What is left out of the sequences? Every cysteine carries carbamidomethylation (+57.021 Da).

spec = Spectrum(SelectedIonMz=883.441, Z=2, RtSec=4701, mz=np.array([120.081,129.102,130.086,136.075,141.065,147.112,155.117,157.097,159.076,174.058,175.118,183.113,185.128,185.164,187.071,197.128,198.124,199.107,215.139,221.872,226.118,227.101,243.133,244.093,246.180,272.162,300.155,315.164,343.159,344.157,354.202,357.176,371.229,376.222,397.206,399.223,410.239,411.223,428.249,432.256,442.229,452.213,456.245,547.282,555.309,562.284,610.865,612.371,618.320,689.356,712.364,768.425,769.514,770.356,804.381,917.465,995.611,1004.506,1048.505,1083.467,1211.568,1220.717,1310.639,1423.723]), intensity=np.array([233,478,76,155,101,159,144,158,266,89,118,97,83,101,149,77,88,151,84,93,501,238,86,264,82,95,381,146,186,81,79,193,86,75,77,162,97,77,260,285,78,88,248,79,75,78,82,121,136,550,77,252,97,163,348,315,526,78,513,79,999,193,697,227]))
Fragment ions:
m/z 129.102: a2
m/z 130.086: y1-17
m/z 136.075: imm(Y)
m/z 147.112: y1
m/z 157.097: b2
m/z 159.076: int. N[Deamidated]A-28
m/z 185.128: int. AI
m/z 187.071: int. N[Deamidated]A
m/z 300.155: int. N[Deamidated]AI
m/z 315.164: a4
m/z 343.159: b4
m/z 376.222: int. IVY
m/z 399.223: int. VN[Deamidated]AI
m/z 428.249: a5
m/z 432.256: y3
m/z 456.245: b5
m/z 547.282: y4
m/z 555.309: b6
m/z 618.320: y5
m/z 689.356: y6
m/z 712.364: y12^2+
m/z 804.381: y7
m/z 917.465: y8
m/z 1048.505: y9
m/z 1211.568: y10
m/z 1310.639: y11
m/z 1423.723: y12
Top hit: GVN[Deamidated]AIVYMIDAADREK (confidence 0.95)
PTMs: deamidation on N3
Bonds covered: 12 of 15
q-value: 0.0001
From protein: ADP-ribosylation factor-like protein 8B (Arl8b, Q9CQW2)
Measured neutral mass: 1764.867 Da

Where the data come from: Species: Mus musculus. Sample details: material: male germ cells; time: round spermatids; fraction: fraction 1. The enzyme used for digestion was trypsin. MS/MS on Q Exactive HF, fragmentation by HCD.